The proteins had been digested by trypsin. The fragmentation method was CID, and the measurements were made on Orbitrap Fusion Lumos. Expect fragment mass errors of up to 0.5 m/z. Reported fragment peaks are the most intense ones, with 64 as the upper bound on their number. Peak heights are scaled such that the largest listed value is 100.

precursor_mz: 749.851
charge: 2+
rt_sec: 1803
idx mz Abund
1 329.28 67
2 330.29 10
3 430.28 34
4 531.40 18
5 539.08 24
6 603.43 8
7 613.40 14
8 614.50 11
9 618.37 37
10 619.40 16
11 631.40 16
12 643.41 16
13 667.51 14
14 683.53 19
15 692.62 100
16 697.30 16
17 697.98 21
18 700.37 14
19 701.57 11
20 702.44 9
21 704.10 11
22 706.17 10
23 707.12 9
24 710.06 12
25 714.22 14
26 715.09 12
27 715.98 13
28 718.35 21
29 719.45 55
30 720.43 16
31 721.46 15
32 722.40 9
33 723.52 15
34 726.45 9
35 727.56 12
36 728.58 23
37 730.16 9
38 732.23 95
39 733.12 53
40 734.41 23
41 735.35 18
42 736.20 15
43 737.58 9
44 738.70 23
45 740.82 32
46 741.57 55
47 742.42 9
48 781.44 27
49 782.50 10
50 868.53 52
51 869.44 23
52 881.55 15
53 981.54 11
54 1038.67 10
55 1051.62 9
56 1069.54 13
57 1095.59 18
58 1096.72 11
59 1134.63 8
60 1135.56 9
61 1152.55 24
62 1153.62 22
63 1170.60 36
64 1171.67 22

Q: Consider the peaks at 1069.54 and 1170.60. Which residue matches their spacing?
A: Gap: 101.06 | Match: threonine (T) | Residue mass: 101.05

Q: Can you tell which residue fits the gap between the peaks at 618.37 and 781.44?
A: The interval measures 163.07 and matches tyrosine (Y), residue mass 163.06.

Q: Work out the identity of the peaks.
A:
329.28	y(3)
430.28	y(4)
531.40	y(5)
618.37	y(6)
781.44	y(7)
868.53	y(8)
981.54	y(9)
1038.67	y(10)
1095.59	y(11)
643.41	y(13)^2
631.40	b(8)
718.35	b(9)
881.55	b(10)
1069.54	b(12)
1170.60	b(13)
613.40	b(8)-H2O
700.37	b(9)-H2O
1152.55	b(13)-H2O
740.82	precursor-H2O^2
619.40	y(6) 13C
782.50	y(7) 13C
869.44	y(8) 13C
1096.72	y(11) 13C
1153.62	b(13)-H2O 13C
1171.67	b(13) 13C

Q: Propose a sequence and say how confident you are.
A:
- GGVSCGGLSYSTTPGR (confidence 0.99)

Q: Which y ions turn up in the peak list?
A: y3, y4, y5, y6, y7, y8, y9, y10, y11 and y13.

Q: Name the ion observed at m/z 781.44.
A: At m/z 781.44 the ion is y(7), which denotes the last 7 residues (YSTTPGR), charge 1+.